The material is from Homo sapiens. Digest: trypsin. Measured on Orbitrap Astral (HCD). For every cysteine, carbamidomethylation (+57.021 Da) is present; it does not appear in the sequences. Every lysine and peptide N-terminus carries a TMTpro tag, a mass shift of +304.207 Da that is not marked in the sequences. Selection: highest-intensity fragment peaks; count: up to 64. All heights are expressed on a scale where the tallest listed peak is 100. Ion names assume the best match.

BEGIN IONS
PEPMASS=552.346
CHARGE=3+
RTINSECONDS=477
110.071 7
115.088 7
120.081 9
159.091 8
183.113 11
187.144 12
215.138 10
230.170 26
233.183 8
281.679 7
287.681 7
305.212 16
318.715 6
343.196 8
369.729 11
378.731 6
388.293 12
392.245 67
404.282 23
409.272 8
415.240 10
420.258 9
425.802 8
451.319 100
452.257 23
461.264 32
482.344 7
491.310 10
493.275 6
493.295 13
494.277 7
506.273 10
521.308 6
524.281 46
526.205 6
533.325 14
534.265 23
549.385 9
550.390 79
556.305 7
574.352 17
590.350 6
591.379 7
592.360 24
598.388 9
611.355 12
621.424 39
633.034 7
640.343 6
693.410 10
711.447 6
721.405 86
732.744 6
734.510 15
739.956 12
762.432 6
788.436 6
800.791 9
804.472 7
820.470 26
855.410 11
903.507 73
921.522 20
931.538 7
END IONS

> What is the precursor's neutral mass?
1654.016 Da, obtained as 3 × (m/z − 1.00728).

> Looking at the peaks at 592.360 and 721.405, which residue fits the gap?
The residue mass of glutamate (E) is 129.043, which matches the gap of 129.045.

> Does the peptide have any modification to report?
No, nothing to report.

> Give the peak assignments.
y1: 451.319
b4: 721.405
y2: 550.390
b6-18: 903.507
y3: 621.424
b5: 820.470
b3: 592.360
b1: 404.282
b6: 921.522
b3-18: 574.352
tag ion: 305.212
y4: 734.510
internal TL-28: 187.144
b2: 491.310
a4: 693.410
internal TL: 215.138
y5-18^2+: 409.272

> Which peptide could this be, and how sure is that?
1) VSTEVTLAVK (99%)

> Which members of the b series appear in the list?
b1, b2, b3, b4, b5 and b6.